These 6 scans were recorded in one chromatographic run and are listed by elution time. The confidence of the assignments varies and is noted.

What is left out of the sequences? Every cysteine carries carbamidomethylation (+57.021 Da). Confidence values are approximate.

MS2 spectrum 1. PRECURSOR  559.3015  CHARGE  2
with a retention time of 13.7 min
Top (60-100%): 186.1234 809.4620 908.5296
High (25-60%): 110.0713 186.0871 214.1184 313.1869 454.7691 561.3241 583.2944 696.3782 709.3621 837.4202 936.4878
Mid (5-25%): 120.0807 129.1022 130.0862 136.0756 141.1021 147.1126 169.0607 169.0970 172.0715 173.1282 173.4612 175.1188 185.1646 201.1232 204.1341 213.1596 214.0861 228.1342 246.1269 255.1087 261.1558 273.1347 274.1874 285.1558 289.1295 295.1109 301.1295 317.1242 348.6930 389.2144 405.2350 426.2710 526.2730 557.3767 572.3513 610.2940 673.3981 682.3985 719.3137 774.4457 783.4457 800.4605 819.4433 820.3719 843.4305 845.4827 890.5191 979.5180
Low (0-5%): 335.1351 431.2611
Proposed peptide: NGTATTINVAR (probable, 90%)
Explained intensity: 6%; Backbone bonds with an ion: 6 of 10; Peptide ends: one end was not made by the enzyme
Fragment assignments:
172.07 b2
175.12 y1
255.11 b3-H2O
572.35 y5
673.40 y6
774.45 y7
845.48 y8

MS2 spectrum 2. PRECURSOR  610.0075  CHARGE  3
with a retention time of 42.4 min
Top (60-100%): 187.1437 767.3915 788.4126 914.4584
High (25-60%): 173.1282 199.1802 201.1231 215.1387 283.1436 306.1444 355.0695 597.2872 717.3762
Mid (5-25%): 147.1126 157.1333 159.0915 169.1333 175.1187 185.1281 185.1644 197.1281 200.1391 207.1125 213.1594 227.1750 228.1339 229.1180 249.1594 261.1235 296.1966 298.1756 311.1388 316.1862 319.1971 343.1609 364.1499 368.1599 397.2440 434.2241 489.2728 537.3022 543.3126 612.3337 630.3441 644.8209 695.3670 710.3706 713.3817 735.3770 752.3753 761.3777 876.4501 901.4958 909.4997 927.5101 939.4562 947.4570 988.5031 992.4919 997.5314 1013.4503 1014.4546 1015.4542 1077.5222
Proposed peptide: TGGITISHLRFGDNPIK with an M+2 precursor (uncertain, 40%); else something else (uncertain, 60%)
Fragment assignments:
147.11 y1
543.31 b6
612.33 b7-H2O
630.34 b7
735.38 b14^2

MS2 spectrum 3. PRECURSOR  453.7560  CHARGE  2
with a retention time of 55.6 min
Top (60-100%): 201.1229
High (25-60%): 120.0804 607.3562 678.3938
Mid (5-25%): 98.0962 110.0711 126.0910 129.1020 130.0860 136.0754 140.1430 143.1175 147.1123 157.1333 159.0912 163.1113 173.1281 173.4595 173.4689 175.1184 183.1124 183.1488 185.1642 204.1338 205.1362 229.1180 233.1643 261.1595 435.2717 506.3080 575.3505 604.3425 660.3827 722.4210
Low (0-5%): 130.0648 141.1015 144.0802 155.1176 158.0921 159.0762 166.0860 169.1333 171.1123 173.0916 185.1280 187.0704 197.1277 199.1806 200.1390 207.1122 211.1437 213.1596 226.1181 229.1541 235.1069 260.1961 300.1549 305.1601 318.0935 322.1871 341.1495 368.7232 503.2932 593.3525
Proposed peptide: DLATALFR (secure, 99%)
Explained intensity: 56%; Backbone bonds with an ion: 6 of 7
Fragment assignments:
120.08 imm. F
157.13 int. LA-CO
158.09 y1-NH3
173.09 int. AT
175.12 y1
185.13 int. LA
201.12 a2
229.12 b2
233.16 int. LF-CO
261.16 int. LF
300.15 b3
305.16 y2-NH3
322.19 y2
435.27 y3
506.31 y4
607.36 y5
660.38 y6-H2O
678.39 y6

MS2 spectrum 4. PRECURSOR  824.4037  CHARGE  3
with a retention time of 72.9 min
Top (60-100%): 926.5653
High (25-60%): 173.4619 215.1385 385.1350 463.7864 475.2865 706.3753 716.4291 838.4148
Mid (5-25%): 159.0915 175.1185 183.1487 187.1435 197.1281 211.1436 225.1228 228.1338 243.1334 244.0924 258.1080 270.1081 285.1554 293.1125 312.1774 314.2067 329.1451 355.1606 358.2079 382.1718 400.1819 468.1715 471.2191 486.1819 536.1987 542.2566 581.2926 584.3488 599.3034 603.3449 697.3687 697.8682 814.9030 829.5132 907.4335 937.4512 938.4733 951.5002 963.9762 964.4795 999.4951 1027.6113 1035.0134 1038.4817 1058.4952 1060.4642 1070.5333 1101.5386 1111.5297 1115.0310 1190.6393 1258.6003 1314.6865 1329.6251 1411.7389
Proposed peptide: ELLNEYEFPGDDTPIIQGSALK with a sodium ion in place of a proton (+21.982 Da) (unlocalised) (probable, 90%)
Fragment assignments:
183.15 int. PI-CO
211.14 int. PI
215.14 a2
225.12 b2-H2O
228.13 int. LN
243.13 b2
244.09 int. NE
270.11 int. PGD
293.11 int. EY
314.21 y3-NH3
385.14 int. PGDD
463.79 y9^2
475.29 y5
486.18 int. PGDDT
581.29 b5-H2O
599.30 b5
603.34 y6
697.37 y14-H2O^2
697.87 y14-H2O^2 13C
706.38 y14^2
716.43 y7
829.51 y8
926.57 y9
1027.61 y10
1058.50 y19^2
1060.46 b8
1115.03 y20^2
1314.69 y13
1411.74 y14

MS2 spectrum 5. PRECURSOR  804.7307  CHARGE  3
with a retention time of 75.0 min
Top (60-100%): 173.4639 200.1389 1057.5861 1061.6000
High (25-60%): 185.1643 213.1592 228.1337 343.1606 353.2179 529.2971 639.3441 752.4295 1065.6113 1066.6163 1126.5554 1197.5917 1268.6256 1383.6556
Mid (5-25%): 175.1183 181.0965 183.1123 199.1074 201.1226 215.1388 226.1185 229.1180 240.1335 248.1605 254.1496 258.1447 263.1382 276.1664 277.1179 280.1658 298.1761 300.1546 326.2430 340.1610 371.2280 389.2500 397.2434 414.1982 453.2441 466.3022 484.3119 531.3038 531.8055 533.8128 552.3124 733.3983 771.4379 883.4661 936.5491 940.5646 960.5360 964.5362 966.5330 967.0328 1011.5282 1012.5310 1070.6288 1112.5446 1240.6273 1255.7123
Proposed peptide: unknown

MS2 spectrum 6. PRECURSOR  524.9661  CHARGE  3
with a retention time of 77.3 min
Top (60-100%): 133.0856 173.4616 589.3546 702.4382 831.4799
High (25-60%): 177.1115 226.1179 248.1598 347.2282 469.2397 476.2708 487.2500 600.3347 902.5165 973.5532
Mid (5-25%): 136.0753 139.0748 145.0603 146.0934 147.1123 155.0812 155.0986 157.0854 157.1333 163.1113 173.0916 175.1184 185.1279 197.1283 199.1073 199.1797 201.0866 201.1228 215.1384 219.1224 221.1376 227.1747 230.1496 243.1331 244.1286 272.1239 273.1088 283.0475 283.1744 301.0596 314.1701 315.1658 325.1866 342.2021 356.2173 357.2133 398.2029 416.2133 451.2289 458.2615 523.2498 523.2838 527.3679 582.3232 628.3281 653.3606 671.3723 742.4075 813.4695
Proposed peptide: no confident match

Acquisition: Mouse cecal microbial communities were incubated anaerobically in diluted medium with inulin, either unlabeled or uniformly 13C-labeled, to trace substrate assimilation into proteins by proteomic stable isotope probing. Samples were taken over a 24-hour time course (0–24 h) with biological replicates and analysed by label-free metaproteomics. The proteins underwent trypsin digestion. The instrument was Orbitrap Fusion, and the fragmentation method was HCD.